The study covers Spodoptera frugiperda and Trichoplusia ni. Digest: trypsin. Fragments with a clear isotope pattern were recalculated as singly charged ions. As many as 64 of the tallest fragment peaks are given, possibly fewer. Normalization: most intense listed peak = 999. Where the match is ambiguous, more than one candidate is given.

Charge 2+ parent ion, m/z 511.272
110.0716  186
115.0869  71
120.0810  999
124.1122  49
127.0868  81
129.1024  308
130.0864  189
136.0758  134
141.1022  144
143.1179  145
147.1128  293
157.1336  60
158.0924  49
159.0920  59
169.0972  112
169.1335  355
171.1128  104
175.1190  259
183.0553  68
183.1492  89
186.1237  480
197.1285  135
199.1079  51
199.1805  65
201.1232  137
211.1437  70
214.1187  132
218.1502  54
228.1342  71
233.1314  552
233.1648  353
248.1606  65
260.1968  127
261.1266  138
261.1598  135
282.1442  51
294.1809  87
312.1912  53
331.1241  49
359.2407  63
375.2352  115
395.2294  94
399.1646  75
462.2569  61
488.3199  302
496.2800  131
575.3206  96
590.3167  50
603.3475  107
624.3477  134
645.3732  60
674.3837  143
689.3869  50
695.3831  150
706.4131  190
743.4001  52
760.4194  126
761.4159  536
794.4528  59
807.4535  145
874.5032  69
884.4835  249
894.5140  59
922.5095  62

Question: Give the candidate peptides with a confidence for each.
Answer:
1) M[+15.9949]LSADISLR [0.99]

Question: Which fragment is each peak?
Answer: 158.0924 y1-NH3, 175.1190 y1, 197.1285 b2-CH4SO, 233.1314 a2, 261.1266 b2, 375.2352 y3, 488.3199 y4, 603.3475 y5, 674.3837 y6, 743.4001 y7-H2O, 761.4159 y7, 874.5032 y8

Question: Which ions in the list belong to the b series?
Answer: b2.

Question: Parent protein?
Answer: SFRICE_000875 (SFRICE_000875, A0A2H1VWQ8, Spodoptera frugiperda), residues 881 to 889 (shared; other genes: 1).

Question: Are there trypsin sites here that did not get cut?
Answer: The peptide contains none.